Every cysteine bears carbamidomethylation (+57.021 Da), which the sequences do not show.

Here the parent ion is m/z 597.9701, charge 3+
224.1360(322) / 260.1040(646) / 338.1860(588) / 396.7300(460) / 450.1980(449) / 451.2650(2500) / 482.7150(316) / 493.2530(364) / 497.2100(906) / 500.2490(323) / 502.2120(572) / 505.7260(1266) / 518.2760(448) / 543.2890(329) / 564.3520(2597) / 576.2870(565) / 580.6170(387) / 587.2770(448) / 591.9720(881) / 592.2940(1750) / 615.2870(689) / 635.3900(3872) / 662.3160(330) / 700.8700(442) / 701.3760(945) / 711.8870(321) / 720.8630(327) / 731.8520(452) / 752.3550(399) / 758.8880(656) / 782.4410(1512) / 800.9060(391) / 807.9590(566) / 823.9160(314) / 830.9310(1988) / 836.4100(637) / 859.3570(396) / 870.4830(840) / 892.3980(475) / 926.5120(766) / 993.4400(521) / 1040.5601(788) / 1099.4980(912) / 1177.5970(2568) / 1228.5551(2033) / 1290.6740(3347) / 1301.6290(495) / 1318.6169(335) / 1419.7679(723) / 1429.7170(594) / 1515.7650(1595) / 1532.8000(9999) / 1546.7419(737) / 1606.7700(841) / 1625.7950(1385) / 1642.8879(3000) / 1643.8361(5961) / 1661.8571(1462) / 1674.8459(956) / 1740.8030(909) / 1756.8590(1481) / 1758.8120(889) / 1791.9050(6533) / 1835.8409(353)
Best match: MQNQLHNGSFAILYR (99%)
Mods: none
Elemental formula: C79H122N24O22S
Precursor error: -0.1 ppm
Cleavages seen: 11 of 14
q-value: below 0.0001
Order taken from the database: N3-Q4, G8-S9, Y14-R15
Annotated peaks:
  260.1040 b2
  338.1860 y2
  451.2650 y3
  493.2530 internal-NQLH
  497.2100 b9-17(2+)
  502.2120 b4
  505.7260 b9(2+)
  564.3520 y4
  591.9720 precursor-18(3+)
  592.2940 precursor-17(3+)
  615.2870 b5
  635.3900 y5
  662.3160 b12-18(2+)
  700.8700 y12-18(2+)
  701.3760 y12-17(2+)
  752.3550 b6
  782.4410 y6
  830.9310 y14(2+)
  926.5120 y8
  993.4400 b9-17
  1040.5601 y9
  1177.5970 y10
  1228.5551 b11
  1290.6740 y11
  1515.7650 y13-17
  1532.8000 y13
  1643.8361 y14-17
  1791.9050 precursor

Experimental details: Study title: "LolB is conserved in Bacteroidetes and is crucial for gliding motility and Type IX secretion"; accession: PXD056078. Source organism: Flavobacterium johnsoniae. enzyme=trypsin. The data come from timsTOF Pro.